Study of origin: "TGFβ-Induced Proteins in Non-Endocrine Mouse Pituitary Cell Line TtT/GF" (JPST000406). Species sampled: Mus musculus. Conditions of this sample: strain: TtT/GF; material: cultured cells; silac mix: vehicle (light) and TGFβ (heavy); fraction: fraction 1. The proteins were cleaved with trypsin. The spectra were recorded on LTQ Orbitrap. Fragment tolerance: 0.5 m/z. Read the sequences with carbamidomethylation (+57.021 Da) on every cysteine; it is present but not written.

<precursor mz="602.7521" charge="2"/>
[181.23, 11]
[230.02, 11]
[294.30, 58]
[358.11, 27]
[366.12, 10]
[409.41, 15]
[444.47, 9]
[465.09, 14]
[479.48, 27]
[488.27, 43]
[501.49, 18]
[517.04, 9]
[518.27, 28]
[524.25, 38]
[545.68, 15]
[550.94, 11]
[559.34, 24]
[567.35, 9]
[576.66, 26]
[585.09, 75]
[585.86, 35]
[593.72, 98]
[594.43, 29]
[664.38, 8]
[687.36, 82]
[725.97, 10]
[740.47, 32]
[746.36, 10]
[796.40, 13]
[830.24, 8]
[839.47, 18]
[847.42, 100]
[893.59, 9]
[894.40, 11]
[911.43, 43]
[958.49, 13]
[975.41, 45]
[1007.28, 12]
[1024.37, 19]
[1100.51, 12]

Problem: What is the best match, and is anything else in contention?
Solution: NDQCYDDIR[Label:13C(6)]
Match probability: 0.99
Runners-up: none in contention

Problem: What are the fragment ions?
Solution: {"y6": 847.42, "parent-H2O++": 593.72, "y5": 687.36, "y2": 294.30, "y7": 975.41, "b7": 911.43, "y7++": 488.27, "y4": 524.25, "b4": 518.27, "y7-H2O++": 479.48, "b3": 358.11, "b8": 1024.37, "y8++": 545.68, "y3": 409.41, "y7-NH3": 958.49, "b6": 796.40, "b8-NH3": 1007.28, "y1": 181.23, "b7-NH3": 894.40, "b2": 230.02, "b5-NH3": 664.38}

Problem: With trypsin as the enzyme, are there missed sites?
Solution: It has none.